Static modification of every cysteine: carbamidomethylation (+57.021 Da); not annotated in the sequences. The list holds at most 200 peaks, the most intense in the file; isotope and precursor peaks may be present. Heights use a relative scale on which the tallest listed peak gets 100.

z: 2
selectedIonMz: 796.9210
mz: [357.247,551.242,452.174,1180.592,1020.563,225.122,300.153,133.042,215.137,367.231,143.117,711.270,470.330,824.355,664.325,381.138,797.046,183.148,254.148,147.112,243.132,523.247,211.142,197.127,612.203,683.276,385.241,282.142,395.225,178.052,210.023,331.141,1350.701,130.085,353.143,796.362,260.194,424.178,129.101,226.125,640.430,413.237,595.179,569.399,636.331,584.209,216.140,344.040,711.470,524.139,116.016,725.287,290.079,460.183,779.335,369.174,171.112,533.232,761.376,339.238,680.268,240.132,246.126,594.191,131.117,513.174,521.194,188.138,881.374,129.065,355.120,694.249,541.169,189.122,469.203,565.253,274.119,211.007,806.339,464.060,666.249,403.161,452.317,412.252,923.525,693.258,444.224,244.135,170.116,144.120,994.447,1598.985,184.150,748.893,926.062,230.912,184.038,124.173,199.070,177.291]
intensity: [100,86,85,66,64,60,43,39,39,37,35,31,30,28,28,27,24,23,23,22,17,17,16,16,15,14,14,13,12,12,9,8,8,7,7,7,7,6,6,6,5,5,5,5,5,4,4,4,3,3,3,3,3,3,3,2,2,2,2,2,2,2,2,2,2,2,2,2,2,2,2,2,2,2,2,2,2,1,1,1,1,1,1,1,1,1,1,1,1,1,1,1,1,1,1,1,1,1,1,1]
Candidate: ELGICPD[Dehydrated]DAAVIPIK (tentative); ELGICPDD[Dehydrated]AAVIPIK (tentative)
From protein: Prolactin-inducible protein (PIP, P12273)
Assigned peaks under the best match:
129.101 → y1-H2O
130.085 → y1-NH3
133.042 → immonium C(cam)
143.117 → int LG-CO
144.120 → int LG-CO isotope
147.112 → y1
171.112 → int LG
183.148 → int IP-CO
184.150 → int IP-CO isotope
211.142 → int IP
215.137 → a2
216.140 → a2 isotope
225.122 → b2-H2O
226.125 → b2-H2O isotope
243.132 → b2
244.135 → b2 isotope
246.126 → int IC-CO
260.194 → y2
274.119 → int IC
282.142 → b3-H2O
300.153 → b3
331.141 → int GIC
339.238 → y3-H2O
355.120 → int D[Dehydrated]DAA
357.247 → y3
381.138 → int PD[Dehydrated]DA
385.241 → a4
395.225 → b4-H2O
413.237 → b4
444.224 → int LGIC
452.174 → int PD[Dehydrated]DAA
452.317 → y4-H2O
470.330 → y4
551.242 → int PD[Dehydrated]DAAV
569.399 → y5
640.430 → y6
711.470 → y7
1020.563 → y10
1180.592 → y11
1350.701 → y13

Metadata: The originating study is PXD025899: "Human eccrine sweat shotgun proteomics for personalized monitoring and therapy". The material is from Homo sapiens. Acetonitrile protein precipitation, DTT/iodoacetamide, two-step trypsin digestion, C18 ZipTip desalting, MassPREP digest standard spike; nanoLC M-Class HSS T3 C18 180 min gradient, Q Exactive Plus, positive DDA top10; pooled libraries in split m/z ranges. Recorded for this sample: material: eccrine sweat; clinical group: healthy. The protease here was trypsin. The peptides were measured on Q Exactive Plus. The peak lists were processed by MaxQuant, which moves fragments of known charge to their 1+ m/z.